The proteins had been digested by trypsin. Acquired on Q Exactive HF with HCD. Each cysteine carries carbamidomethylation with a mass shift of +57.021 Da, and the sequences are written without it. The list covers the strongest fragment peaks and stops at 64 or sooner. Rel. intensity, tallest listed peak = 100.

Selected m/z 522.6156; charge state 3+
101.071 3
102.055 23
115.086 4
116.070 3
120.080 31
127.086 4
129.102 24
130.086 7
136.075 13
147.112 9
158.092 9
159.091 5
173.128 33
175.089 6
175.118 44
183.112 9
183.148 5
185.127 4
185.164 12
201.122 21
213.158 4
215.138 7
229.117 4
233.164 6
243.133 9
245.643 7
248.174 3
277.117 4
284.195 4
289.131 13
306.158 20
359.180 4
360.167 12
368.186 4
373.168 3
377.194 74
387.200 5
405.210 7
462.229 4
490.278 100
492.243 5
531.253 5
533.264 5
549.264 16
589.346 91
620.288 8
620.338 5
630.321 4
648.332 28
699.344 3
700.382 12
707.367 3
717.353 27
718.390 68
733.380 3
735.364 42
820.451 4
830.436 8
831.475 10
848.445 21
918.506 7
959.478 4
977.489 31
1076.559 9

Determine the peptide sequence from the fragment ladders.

With m/z 522.6156 and charge 3+, the precursor has a neutral mass of 1564.825 Da.

The y ions, taken from the C-terminus, build up from water plus a proton (19.018):
y1 175.118: +156.100 = R
y2 306.158: +131.040 = M
y3 377.194: +71.036 = A
y4 490.278: +113.084 = L/I
y5 589.346: +99.068 = V
y6 718.390: +129.044 = E
y7 831.475: +113.085 = L/I
y8 918.506: +87.031 = S
MH+ exceeds the last y ion by 647.33, corresponding to a stretch of undetermined residues

In the b series, reading runs from the N-terminus and begins at a proton (1.007):
b ion 405.210: +404.203 = a stretch of undetermined residues
b ion 492.243: +87.033 = S
b ion 549.264: +57.021 = G
b ion 648.332: +99.068 = V
b ion 735.364: +87.032 = S
b ion 848.445: +113.081 = L/I
b ion 977.489: +129.044 = E
b ion 1076.559: +99.070 = V

From these steps alone: [404.203]SGVSLEVLAMR. Each L may be isoleucine.

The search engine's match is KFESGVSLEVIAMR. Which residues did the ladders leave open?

- KFE: calculated 404.206, observed 404.203
Whole peptide: calculated 1564.828 Da, measured 1564.825.

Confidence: firm, 99%
Annotation:
- 102.055: E immonium
- 120.080: F immonium
- 158.092: y1-NH3
- 173.128: SL-CO internal
- 175.118: y1
- 183.112: SL-H2O internal
- 185.127: IA internal
- 185.164: VI-CO internal
- 201.122: SL internal
- 213.158: VI internal
- 215.138: LE-CO internal
- 229.117: EV internal
- 243.133: LE internal
- 245.643: y4²⁺
- 248.174: a2
- 277.117: FE internal
- 284.195: VIA internal
- 289.131: y2-NH3
- 306.158: y2
- 359.180: b7-H2O²⁺
- 360.167: y3-NH3
- 368.186: b7²⁺
- 373.168: ESGV internal
- 377.194: y3
- 387.200: b3-H2O
- 405.210: b3
- 490.278: y4
- 492.243: b4
- 531.253: b5-H2O
- 549.264: b5
- 589.346: y5
- 620.338: a6
- 630.321: b6-H2O
- 648.332: b6
- 700.382: y6-H2O
- 707.367: a7
- 717.353: b7-H2O
- 718.390: y6
- 735.364: b7
- 820.451: a8
- 830.436: b8-H2O
- 831.475: y7
- 848.445: b8
- 918.506: y8
- 959.478: b9-H2O
- 977.489: b9
- 1076.559: b10